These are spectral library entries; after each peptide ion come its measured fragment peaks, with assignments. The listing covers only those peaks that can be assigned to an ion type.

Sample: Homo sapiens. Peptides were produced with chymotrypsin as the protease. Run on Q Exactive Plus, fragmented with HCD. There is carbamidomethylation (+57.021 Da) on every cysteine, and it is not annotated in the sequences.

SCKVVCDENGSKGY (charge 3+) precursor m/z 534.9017
102.055 48 immonium E
133.043 55 immonium C(cam)
136.076 61 immonium Y
182.081 44 y1
216.134 22 internal-SK
217.082 12 internal-DE-CO
220.075 21 a2
239.102 29 y2
245.077 21 internal-DE
248.069 70 b2
260.105 12 internal-VC
276.064 35 internal-CD
327.239 13 internal-KVV
367.197 44 y3
376.165 26 b3
405.107 21 internal-CDE
425.183 29 b7 2+
454.227 24 y4
457.221 23 b4-H2O
475.233 86 b4
487.270 15 internal-CKVV
511.250 90 y5
546.307 13 a5
574.302 69 b5
608.270 29 y6-NH3
625.294 100 y6
678.314 23 y12 2+
734.331 18 b6
736.325 23 y7-H2O
737.309 18 y7-NH3
754.335 20 y7
849.358 38 b7
852.333 12 y8-NH3
869.362 28 y8
Posterior probability: 99%

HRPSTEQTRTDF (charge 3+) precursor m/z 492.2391
101.071 20 immonium Q
102.055 32 immonium E
110.072 100 immonium H
120.081 82 immonium F
147.587 14 b2 2+
166.086 42 y1
185.092 9 internal-PS
239.630 11 b4 2+
276.156 39 b2-H2O
277.140 36 b2-NH3
281.113 9 y2
281.148 21 b5-H2O 2+
290.154 28 b5 2+
294.167 47 b2
345.669 19 b6-H2O 2+
354.674 61 b6 2+
418.703 30 b7 2+
474.228 17 internal-TRTD
478.249 14 b4
486.234 49 precursor-H2O 3+
486.565 90 precursor-NH3 3+
538.260 13 y4
561.290 19 b5-H2O
579.300 16 b5
591.277 13 y10 2+
639.309 75 y5
646.804 14 b11-NH3 2+
655.314 49 b11 2+
660.813 11 y11-NH3 2+
669.326 31 y11 2+
708.342 33 b6
749.361 9 y6-H2O
750.343 26 y6-NH3
767.367 77 y6
878.394 10 y7-H2O
896.414 25 y7
Posterior probability: 99%

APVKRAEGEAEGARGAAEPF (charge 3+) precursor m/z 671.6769
102.055 2 immonium E
120.081 3 immonium F
141.102 2 a2
166.086 4 y1
169.097 3 b2
263.139 67 y2
469.757 2 b9 2+
505.275 2 b10 2+
569.800 2 b11 2+
665.674 2 precursor-H2O 3+
711.880 2 b14 2+
775.906 3 b16 2+
802.907 1 b17-NH3 2+
803.413 1 b17-NH3 2+ 13C
811.424 11 b17 2+
866.941 4 b18-H2O 2+
867.438 6 b18-NH3 2+
873.435 1 y17 2+
875.446 3 y9
875.944 100 b18 2+
922.969 3 y18 2+
938.510 2 b9
971.496 1 y19 2+
1004.467 1 y10
Posterior probability: 99%

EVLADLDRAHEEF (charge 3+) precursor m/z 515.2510
102.055 21 a1
110.071 23 immonium H
120.081 63 immonium F
157.133 28 internal-LA-CO
166.086 56 y1
185.128 18 internal-LA
201.123 100 a2
211.108 16 b2-H2O
229.118 19 b2
241.082 9 internal-EE-H2O
259.092 14 internal-EE
277.118 37 y2-H2O
300.156 14 internal-LAD
324.193 18 b3-H2O
406.159 8 y3-H2O
508.743 22 y8 2+
557.252 8 y9-H2O 2+
566.256 37 y9 2+
592.764 12 y10-H2O 2+
601.775 95 y10 2+
658.319 36 y11 2+
1131.506 15 y9
Posterior probability: 99%

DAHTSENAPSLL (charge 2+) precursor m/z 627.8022
102.055 4 immonium E
110.072 14 immonium H
132.102 11 y1
157.097 7 internal-PS-CO
167.081 36 internal-PS-H2O
173.129 5 internal-SL-CO
185.092 20 internal-PS
201.124 15 internal-SL
245.186 26 y2
280.166 15 internal-PSL-H2O
298.175 12 internal-PSL
324.129 13 b3
378.148 5 b7 2+
405.157 6 b8-NH3 2+
411.260 6 y4-H2O
413.670 11 b8 2+
425.177 13 b4
429.270 35 y4
462.193 5 b9 2+
494.197 4 b5-H2O
496.705 6 b10-H2O 2+
497.200 3 b10-NH3 2+
505.710 3 b10 2+
512.210 6 b5
623.242 6 b6-H2O
641.252 10 b6
727.301 4 a7
737.280 3 b7-H2O
755.294 39 b7
798.333 8 a8
808.320 14 b8-H2O
809.311 12 b8-NH3
826.331 100 b8
992.405 39 b10-H2O
1010.415 21 b10
Posterior probability: 99%

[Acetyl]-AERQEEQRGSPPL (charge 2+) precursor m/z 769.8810
102.055 10 immonium E
132.102 8 y1
229.154 24 y2
326.207 100 y3
399.199 12 b3
535.253 20 b8 2+
607.281 26 b10 2+
648.837 45 y11 2+
656.298 19 b5
754.419 21 y7
760.873 37 precursor-H2O 2+
785.340 28 b6
883.463 15 y8
1140.560 11 y10
1196.529 59 b10-NH3
Posterior probability: 99%